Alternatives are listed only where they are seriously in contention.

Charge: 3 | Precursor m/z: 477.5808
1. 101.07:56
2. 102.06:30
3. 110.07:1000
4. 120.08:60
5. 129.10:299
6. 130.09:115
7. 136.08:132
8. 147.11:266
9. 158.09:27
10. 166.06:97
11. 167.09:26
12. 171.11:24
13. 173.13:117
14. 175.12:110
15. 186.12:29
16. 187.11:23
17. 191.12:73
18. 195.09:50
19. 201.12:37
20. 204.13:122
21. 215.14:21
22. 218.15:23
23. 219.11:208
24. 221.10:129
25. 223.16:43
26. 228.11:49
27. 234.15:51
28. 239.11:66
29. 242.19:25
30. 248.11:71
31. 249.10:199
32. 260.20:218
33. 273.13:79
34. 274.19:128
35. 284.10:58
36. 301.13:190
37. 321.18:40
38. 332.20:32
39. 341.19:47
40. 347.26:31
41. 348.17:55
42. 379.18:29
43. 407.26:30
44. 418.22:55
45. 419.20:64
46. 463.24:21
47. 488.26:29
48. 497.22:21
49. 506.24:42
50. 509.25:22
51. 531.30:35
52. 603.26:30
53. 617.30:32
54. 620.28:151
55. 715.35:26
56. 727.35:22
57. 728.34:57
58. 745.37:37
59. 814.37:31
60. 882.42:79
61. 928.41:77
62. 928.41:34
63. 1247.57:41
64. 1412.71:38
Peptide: QHVALHQEFHGK (99%)
Chemical formula: C64H95N21O17
Theoretical neutral mass: 1429.7215 Da
Stretches of unproven order: Q1-L5
Assignments:
  101.07 a1
  102.06 imm. E
  110.07 imm. H
  120.08 imm. F
  129.10 y1-H2O
  130.09 y1-NH3
  147.11 y1
  167.09 HG-CO internal
  171.11 VA internal
  186.12 y2-H2O
  187.11 y2-NH3
  195.09 HG internal
  204.13 y2
  248.11 b2-H2O
  249.10 b2-NH3
  341.19 y3
  348.17 b3-NH3
  418.22 b4-H2O
  419.20 b4-NH3
  463.24 b8-H2O^2
  488.26 y4
  531.30 b5-H2O
  617.30 y5
  727.35 y6-H2O
  728.34 y6-NH3
  745.37 y6
  882.42 y7

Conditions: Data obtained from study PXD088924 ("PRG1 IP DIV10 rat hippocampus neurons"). Sample origin: Rattus norvegicus. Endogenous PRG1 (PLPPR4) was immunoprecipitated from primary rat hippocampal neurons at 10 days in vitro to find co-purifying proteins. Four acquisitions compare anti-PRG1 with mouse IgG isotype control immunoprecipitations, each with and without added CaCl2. Peptides were generated by digestion with trypsin. Acquisition was done on Q Exactive HF-X. Charge deconvolution was applied to those fragments whose charge was readable.